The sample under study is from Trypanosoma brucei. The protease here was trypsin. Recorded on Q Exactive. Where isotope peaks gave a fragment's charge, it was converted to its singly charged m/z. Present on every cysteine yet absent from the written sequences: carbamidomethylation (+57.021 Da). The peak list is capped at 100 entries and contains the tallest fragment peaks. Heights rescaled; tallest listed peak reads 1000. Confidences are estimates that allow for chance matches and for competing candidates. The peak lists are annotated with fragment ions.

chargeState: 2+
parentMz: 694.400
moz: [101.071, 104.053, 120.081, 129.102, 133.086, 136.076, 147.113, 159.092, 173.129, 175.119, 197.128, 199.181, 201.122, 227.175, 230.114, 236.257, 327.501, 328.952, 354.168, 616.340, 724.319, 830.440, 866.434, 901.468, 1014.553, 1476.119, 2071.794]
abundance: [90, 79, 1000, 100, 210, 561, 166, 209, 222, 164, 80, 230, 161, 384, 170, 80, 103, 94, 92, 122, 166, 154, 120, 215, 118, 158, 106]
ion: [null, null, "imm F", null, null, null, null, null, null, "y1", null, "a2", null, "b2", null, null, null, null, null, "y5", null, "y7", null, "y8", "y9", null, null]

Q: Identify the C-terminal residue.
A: Arginine, R.

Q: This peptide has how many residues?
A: Residues: 12.

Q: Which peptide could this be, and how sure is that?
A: LLFLADVVDNIR 99%

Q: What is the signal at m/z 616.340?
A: Assignment for m/z 616.340: y5, i.e. the last 5 residues (VDNIR), charge 1+.

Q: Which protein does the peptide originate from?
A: Sec16 Sec23-binding domain-containing protein (Tb03.28C22.610, Q57WC1), residues 1007 to 1018.